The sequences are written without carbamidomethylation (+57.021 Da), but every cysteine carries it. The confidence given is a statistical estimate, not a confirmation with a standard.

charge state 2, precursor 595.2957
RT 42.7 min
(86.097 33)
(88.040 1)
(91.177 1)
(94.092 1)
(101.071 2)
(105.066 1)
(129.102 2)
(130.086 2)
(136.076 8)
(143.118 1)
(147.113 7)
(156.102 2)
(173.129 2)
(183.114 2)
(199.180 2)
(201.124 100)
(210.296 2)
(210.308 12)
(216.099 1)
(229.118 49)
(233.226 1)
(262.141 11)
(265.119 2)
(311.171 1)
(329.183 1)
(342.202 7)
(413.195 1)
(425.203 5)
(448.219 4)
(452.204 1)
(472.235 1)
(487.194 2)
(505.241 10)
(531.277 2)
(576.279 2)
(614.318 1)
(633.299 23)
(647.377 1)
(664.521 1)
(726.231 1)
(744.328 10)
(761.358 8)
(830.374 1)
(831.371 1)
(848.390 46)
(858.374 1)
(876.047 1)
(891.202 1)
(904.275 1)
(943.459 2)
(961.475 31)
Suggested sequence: DILSQGAGWDK - 99%
Calculated monoisotopic mass: 1188.5775 Da | Error: -0.5 ppm | Share of listed intensity explained: 86% | Backbone bonds with an ion: 9 of 10 | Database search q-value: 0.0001 | Protein match: Anthranilate phosphoribosyltransferase (trpD, P73617) | Residues: 328-338 | Taxon: Synechocystis sp. | Residues whose order the peaks leave open: D1-I2
Ions assigned: 86.097: imm(L/I), 88.040: a1, 101.071: imm(Q), 129.102: y1-H2O, 130.086: y1-NH3, 147.113: y1, 201.124: a2, 216.099: internal SQ, 229.118: b2, 262.141: y2, 311.171: internal LSQ-H2O, 329.183: internal LSQ, 342.202: b3, 448.219: y3, 472.235: y9-H2O++, 505.241: y4, 576.279: y5, 614.318: b6, 633.299: y6, 744.328: y7-NH3, 761.358: y7, 830.374: y8-H2O, 831.371: y8-NH3, 848.390: y8, 943.459: y9-H2O, 961.475: y9

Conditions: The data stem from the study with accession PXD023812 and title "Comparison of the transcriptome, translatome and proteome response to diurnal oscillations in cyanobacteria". Organism(s): Synechocystis sp. PCC 6803 substr. GT-I. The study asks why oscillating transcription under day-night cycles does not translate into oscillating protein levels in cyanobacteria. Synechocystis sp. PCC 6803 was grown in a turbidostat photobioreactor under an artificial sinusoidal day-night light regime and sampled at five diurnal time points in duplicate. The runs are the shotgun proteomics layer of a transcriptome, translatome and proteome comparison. The sample: strain: PCC 6803 substrain GT-I; material: cells; medium: BG-11; setting: turbidostat photobioreactor, artificial day-night light regime, 7% CO2. The proteins had been digested by trypsin. Setup: Q Exactive HF, HCD.